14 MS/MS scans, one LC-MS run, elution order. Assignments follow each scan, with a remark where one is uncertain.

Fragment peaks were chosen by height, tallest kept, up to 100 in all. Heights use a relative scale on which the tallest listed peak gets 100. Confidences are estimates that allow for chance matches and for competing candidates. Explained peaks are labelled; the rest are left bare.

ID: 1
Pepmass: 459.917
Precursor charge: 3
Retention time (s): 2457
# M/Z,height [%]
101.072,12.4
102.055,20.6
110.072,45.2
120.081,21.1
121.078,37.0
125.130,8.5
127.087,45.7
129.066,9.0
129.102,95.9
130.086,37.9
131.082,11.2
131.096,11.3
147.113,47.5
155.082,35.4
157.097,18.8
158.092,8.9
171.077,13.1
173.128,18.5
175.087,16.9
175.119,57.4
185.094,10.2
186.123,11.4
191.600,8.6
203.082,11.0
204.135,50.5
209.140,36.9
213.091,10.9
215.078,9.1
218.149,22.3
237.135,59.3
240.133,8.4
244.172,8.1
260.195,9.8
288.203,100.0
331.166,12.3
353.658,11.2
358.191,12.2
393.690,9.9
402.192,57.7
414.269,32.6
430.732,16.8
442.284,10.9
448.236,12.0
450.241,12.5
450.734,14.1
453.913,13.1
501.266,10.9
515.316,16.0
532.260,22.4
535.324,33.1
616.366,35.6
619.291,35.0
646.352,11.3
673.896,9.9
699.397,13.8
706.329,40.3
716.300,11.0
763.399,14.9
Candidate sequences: unknown

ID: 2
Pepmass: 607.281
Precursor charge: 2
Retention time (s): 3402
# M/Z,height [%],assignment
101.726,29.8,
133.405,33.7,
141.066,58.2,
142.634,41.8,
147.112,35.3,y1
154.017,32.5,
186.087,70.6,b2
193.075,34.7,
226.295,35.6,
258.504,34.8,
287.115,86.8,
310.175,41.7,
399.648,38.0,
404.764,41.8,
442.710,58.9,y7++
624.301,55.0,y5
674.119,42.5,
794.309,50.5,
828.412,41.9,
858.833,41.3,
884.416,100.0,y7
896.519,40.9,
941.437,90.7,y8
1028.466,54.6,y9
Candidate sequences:
1. ANSGPYDQYAK (0.90)
Elemental formula: C53H76N14O19; Theoretical neutral mass: 1212.5411 Da

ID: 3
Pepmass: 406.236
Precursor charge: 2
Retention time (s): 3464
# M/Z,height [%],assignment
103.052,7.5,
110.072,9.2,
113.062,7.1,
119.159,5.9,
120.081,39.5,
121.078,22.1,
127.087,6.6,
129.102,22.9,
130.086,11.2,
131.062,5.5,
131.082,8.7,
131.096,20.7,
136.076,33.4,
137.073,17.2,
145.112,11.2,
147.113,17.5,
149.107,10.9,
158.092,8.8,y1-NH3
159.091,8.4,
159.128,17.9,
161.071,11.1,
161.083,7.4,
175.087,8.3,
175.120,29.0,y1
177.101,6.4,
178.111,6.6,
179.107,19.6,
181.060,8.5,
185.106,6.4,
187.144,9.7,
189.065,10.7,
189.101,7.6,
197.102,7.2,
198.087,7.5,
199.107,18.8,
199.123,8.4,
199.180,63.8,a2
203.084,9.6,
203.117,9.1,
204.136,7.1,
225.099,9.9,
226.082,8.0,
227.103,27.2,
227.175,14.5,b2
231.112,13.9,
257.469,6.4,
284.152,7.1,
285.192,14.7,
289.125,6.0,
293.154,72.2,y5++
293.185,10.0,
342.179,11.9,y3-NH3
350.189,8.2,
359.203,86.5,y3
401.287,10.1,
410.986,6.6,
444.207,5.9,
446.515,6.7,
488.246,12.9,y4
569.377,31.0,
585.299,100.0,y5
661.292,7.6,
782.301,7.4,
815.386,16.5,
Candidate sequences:
1. ILPEPSR (0.70)
2. none of these (0.30)

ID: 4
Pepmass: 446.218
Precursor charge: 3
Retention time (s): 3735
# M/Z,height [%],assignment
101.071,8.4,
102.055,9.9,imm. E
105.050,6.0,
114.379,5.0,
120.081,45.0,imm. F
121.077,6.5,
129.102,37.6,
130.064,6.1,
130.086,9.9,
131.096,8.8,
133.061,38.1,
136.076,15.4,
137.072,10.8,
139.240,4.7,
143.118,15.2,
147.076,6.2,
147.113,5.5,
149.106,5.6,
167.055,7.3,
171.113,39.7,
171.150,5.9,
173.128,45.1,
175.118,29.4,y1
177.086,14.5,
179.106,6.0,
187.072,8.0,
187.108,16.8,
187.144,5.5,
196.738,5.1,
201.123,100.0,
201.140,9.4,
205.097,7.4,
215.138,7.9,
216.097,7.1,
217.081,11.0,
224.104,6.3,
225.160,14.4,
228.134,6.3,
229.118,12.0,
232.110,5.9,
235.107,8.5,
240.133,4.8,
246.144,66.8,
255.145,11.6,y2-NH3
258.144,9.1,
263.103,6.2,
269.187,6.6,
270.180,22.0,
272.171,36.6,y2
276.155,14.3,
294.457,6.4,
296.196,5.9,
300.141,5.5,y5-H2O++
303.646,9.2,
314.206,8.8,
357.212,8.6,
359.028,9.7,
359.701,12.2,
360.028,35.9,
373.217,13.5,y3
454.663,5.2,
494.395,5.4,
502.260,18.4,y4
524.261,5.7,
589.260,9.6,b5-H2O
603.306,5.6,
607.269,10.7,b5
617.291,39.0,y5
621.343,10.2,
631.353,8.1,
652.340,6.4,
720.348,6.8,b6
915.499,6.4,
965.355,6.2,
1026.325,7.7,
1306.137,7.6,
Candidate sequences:
1. FKDDTIDETPR (0.98)
Elemental formula: C57H89N15O22; Theoretical neutral mass: 1335.6307 Da

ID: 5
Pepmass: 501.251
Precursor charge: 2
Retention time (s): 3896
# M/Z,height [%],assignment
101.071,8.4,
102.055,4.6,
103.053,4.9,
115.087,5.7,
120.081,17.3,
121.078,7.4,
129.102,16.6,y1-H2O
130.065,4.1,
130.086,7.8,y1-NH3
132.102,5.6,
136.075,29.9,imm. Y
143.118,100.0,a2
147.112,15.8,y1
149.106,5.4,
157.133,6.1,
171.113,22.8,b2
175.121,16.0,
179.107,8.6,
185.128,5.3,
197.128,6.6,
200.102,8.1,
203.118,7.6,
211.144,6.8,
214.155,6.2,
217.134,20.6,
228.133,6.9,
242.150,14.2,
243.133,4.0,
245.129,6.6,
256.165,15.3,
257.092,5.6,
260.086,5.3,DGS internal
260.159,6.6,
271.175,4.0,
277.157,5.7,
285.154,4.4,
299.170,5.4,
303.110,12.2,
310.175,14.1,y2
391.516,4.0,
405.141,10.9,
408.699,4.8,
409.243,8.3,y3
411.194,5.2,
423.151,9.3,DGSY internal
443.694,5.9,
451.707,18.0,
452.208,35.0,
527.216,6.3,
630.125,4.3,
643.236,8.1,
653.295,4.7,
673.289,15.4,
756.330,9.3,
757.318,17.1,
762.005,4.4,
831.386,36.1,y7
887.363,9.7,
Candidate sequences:
1. AVDGSYVYK (0.60)
2. none of these (0.40)

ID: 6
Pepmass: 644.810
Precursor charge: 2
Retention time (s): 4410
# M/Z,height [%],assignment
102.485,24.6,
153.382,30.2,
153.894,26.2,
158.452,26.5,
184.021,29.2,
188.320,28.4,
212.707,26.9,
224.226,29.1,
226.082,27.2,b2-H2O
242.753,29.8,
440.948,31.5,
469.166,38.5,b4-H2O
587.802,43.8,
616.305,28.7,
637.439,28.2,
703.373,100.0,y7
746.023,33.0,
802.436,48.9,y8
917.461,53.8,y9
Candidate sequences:
1. ENQDVTGDLAAR (0.90)
Elemental formula: C51H85N17O22; Theoretical neutral mass: 1287.6055 Da

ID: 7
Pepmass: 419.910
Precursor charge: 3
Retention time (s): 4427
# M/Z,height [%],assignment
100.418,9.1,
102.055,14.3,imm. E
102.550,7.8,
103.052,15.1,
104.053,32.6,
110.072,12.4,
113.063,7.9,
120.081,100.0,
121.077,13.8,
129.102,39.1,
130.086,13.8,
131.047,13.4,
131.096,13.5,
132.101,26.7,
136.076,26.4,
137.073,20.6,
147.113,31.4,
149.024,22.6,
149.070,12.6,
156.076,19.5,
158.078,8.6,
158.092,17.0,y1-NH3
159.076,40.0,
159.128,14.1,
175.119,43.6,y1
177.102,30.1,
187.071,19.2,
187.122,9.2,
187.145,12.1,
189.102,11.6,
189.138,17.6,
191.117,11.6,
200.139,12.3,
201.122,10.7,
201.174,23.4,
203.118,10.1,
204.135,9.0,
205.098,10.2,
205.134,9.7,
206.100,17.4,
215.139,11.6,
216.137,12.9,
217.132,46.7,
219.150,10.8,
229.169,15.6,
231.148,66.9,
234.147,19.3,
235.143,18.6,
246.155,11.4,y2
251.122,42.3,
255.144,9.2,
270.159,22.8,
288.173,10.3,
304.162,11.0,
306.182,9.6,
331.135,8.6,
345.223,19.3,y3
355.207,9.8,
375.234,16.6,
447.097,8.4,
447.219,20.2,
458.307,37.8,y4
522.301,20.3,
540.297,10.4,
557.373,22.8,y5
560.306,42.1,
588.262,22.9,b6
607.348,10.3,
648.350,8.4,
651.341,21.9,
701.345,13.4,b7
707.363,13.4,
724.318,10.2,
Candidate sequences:
1. KEAGSDIVIVAR (0.90)
Elemental formula: C54H96N16O18; Theoretical neutral mass: 1256.7089 Da

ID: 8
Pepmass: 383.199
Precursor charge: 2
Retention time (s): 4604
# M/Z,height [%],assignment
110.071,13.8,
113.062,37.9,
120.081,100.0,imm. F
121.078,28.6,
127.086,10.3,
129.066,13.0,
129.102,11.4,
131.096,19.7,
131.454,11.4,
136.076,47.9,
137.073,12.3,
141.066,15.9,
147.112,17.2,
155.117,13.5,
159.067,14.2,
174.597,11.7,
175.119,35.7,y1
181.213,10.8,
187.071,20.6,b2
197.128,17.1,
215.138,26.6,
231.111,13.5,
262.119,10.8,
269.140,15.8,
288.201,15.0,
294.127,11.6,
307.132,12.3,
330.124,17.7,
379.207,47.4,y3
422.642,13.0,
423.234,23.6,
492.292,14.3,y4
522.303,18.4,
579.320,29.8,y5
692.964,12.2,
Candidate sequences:
1. ADSLFGR (0.55)
2. none of these (0.45)

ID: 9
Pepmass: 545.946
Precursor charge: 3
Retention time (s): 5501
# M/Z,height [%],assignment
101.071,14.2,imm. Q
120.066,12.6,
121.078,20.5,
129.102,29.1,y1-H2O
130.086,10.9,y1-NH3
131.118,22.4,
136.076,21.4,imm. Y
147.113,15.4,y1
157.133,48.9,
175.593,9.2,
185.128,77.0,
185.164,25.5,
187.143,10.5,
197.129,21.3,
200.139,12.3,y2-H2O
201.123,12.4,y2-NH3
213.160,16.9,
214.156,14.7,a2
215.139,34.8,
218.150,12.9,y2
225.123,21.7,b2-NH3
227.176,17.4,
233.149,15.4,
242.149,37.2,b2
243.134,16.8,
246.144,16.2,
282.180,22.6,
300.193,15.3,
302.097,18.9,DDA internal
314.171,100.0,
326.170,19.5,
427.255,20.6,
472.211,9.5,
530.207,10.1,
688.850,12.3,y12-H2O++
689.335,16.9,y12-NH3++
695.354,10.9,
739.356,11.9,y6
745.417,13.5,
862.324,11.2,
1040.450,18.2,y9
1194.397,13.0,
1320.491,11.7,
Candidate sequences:
1. LQQIIDDADDYKAK (0.90)
Elemental formula: C71H114N18O26; Theoretical neutral mass: 1634.8152 Da

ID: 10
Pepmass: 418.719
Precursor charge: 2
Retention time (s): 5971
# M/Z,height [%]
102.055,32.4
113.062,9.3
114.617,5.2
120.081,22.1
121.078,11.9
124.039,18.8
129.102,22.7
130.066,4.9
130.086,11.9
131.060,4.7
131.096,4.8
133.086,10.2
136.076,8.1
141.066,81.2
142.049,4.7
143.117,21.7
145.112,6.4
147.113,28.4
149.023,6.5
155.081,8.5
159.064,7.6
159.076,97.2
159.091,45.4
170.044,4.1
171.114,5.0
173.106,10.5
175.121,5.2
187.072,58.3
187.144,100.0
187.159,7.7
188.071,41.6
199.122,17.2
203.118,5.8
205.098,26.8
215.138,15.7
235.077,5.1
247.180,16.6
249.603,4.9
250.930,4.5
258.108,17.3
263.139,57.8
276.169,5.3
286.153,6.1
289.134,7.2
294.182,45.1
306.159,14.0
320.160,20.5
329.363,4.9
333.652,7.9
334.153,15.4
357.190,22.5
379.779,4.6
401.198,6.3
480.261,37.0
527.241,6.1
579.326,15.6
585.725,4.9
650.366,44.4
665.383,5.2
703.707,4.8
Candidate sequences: no reliable match

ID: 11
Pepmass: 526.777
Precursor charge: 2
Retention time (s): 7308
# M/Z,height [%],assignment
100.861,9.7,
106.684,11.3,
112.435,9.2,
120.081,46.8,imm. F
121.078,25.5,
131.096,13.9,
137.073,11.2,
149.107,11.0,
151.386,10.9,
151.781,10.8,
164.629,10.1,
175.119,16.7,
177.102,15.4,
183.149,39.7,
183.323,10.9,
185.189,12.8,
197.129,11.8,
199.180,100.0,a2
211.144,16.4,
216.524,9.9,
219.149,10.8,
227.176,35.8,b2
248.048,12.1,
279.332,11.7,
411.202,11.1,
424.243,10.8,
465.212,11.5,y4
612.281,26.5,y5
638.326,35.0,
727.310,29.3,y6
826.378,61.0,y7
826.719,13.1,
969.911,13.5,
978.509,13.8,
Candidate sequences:
1. LIVDFGC(+57.02)TK (0.90)
Elemental formula: C47H77N11O14S; Theoretical neutral mass: 1051.5372 Da

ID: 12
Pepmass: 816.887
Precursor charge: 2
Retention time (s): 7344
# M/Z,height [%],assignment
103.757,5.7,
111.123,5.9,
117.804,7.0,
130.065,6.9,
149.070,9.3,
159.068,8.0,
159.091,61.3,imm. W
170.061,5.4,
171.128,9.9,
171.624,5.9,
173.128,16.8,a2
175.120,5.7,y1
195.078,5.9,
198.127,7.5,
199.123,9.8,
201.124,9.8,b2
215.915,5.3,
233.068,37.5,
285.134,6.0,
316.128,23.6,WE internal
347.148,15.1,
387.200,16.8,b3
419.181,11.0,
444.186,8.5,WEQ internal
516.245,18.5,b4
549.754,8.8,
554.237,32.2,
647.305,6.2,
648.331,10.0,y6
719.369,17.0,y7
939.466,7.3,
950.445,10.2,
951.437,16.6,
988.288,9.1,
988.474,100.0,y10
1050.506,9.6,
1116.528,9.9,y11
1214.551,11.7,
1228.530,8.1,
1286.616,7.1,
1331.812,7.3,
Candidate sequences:
1. SLWEQPGDAGSISER picked at isotope +1 (0.90)
Elemental formula: C69H106N20O26; Theoretical neutral mass: 1630.7587 Da

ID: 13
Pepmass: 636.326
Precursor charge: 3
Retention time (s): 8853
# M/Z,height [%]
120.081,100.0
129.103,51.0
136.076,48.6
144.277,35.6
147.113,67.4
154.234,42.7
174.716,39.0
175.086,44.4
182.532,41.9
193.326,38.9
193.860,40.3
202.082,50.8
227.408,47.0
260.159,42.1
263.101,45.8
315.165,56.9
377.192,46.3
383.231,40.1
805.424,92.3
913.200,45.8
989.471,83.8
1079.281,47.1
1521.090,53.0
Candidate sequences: no peptide assigned

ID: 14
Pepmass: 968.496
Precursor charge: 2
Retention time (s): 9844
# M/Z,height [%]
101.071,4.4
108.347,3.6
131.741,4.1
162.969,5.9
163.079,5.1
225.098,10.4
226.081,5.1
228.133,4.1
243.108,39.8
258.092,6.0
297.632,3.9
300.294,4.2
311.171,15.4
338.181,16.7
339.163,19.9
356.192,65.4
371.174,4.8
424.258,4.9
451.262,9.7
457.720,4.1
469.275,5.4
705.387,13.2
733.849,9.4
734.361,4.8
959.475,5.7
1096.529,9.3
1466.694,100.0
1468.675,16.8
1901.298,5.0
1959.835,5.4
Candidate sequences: no reliable match

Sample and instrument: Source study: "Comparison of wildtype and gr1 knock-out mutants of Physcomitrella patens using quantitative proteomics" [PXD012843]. The sample under study is from Physcomitrium patens. Sample details: material: protonema; treatment: high light; time: 1 h; mixed genotypes: wild type background (plastid roGFP2 sensor line) and gr1 knockout. The proteins had been digested by trypsin. Recorded with HCD fragmentation (instrument: Q Exactive).